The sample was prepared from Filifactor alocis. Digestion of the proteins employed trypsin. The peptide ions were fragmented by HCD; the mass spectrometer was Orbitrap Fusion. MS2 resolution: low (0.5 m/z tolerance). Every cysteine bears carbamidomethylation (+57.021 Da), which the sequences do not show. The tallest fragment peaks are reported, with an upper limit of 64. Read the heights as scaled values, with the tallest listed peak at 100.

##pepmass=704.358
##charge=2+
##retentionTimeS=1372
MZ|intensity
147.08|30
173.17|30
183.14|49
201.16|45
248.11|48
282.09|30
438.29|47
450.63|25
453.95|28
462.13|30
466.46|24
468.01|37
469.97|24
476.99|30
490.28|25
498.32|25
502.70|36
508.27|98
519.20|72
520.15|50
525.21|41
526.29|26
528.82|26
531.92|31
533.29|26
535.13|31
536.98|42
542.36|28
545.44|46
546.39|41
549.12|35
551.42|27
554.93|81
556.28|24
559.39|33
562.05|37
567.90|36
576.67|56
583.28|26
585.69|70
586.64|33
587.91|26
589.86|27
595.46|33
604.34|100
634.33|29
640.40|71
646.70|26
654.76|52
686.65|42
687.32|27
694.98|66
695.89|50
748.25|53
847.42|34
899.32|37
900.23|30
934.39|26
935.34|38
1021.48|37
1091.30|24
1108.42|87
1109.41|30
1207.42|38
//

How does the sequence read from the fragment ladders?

With m/z 704.358 and charge 2+, the precursor has a neutral mass of 1406.701 Da.

Start at 19.018 (water plus a proton) and follow the y series from the C-terminus:
y1 147.08: +128.06 = K/Q
y ion 519.20: +372.12 = tentatively W + W
y ion 634.33: +115.13 = D
y ion 748.25: +113.92 = N
y ion 847.42: +99.17 = V
y ion 934.39: +86.97 = S
y ion 1021.48: +87.09 = S
y ion 1108.42: +86.94 = S
y ion 1207.42: +99.00 = V
The gap from the last y ion to the whole peptide (MH+) is 200.29, which corresponds to a gap that could be A + E, or L/I + S, or T + V

These singly charged ions give only part of the sequence: [gap 200.29]VSSSVND[gap 372.12](K/Q).

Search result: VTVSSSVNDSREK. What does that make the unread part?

- VT: calculated 200.116, observed 200.29
- SRE: calculated 372.176, observed 372.12
Peptide mass: 1406.700 Da (calculated).

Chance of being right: 99%
Fragment annotation: 147.08 y1, 519.20 y4, 634.33 y5, 748.25 y6, 847.42 y7, 934.39 y8, 1021.48 y9, 1108.42 y10, 554.93 y10^2, 1207.42 y11, 604.34 y11^2, 654.76 y12^2, 201.16 b2, 282.09 b3-H2O, 173.17 a2, 694.98 parent-H2O^2, 1109.41 y10+i